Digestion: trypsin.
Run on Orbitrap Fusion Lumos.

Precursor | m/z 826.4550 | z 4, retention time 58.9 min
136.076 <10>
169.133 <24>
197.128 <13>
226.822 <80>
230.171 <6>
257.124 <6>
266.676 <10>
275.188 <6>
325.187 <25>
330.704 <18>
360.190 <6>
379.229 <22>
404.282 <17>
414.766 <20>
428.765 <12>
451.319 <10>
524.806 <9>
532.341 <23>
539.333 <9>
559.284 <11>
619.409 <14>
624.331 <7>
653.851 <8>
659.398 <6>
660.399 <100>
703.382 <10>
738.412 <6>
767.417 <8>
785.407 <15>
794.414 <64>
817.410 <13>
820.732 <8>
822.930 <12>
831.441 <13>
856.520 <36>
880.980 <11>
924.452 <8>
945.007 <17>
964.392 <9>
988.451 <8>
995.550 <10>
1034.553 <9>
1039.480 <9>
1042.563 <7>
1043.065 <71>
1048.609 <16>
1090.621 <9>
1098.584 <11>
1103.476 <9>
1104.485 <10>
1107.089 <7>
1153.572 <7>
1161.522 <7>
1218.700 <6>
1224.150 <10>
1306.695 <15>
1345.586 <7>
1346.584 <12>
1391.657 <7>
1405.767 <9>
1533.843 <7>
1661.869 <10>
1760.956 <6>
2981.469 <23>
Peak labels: 660.399 = b3 | 1043.065 = y15++ | 856.520 = b5 | 325.187 = int. QPV | 169.133 = int. PV-CO | 532.341 = b2 | 404.282 = b1 | 945.007 = y13++ | 1048.609 = y6 | 1306.695 = y8 | 831.441 = y11++ | 197.128 = int. PV | 822.930 = y11-NH3++ | 880.980 = y12++ | 559.284 = int. PVYAQ | 1098.584 = y16-NH3++ | 136.076 = immonium Y | 1661.869 = y11 | 1224.150 = y18++ | 703.382 = y9++ | 1034.553 = y15-NH3++ | 524.806 = y6++ | 1405.767 = y9 | 1090.621 = b7 | 767.417 = y10++ | 653.851 = y8++ | 1107.089 = y16++ | 1533.843 = y10 | 257.124 = int. QQ | 1218.700 = b8 | 360.190 = int. PVY | 738.412 = y16+++ | 1760.956 = y12
Candidates, best first:
#1 [TMTpro]-VQQPVYAQPVQVQQVEEPK[TMTpro]ENTR | high, 99%
PTMs: a TMTpro tag on the N-terminus and a TMTpro tag on K19
Monoisotopic mass: 3301.7916 Da
Precursor mass error: -0.2 ppm
Share of listed intensity explained: 55%
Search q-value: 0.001
From protein: Outer membrane protein beta-barrel domain-containing protein (Bd1542, Q6MMT1)
Taxon: Bdellovibrio bacteriovorus
Observed mass: 3301.791 Da
Peptide ends: one end was not made by the enzyme
Residues the ladder does not order: P4-V5, Y6-A7, P9-V10, P18-R23